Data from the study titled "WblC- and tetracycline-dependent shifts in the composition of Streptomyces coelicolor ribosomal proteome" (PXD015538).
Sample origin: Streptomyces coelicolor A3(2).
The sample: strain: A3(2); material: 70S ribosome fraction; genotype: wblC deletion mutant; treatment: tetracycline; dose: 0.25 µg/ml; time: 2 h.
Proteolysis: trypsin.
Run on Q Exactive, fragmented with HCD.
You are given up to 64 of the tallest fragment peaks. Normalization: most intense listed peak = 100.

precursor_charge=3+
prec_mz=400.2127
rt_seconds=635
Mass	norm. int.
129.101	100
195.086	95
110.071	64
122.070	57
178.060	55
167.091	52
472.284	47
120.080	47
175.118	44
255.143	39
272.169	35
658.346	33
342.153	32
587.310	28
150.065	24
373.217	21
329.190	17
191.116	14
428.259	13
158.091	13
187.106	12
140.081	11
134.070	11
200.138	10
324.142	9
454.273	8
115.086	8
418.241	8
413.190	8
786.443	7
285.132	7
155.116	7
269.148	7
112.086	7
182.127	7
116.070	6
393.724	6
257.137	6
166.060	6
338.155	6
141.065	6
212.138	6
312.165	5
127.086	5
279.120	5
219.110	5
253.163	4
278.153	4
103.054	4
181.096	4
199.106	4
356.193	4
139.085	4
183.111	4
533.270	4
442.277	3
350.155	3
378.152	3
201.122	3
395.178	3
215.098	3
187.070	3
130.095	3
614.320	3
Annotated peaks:
| m/z | ion |
|---|---|
| 175.118 | y1 |
| 272.169 | y2 |
| 373.217 | y3 |
| 472.284 | y4 |
| 587.310 | y5 |
| 658.346 | y6 |
| 786.443 | y7 |
| 393.724 | y7^2 |
| 195.086 | b2 |
| 342.153 | b3 |
| 413.190 | b4 |
| 158.091 | y1-NH3 |
| 255.143 | y2-NH3 |
| 356.193 | y3-NH3 |
| 454.273 | y4-H2O |
| 324.142 | b3-H2O |
| 395.178 | b4-H2O |
| 167.091 | a2 |
| 181.096 | int. TP-H2O |
| 183.111 | int. VT-H2O |
| 187.070 | int. AD |
| 191.116 | int. FA-CO |
| 199.106 | int. TP |
| 200.138 | int. AK |
| 201.122 | int. VT |
| 219.110 | int. FA |
| 257.137 | int. HF-CO |
| 285.132 | int. HF |
| 418.241 | int. FAKA |
| 110.071 | immonium H |
| 112.086 | immonium R-NH3 |
| 120.080 | immonium F |
First choice: GHFAKADVTPR
Posterior probability: 99%
Elemental formula: C53H83N17O15
Matched intensity: 62%
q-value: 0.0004
Protein: Large ribosomal subunit protein uL3 (rplC, Q9L0E0)
Taxon: Streptomyces coelicolor
Order not fixed by the main ion series: G1-H2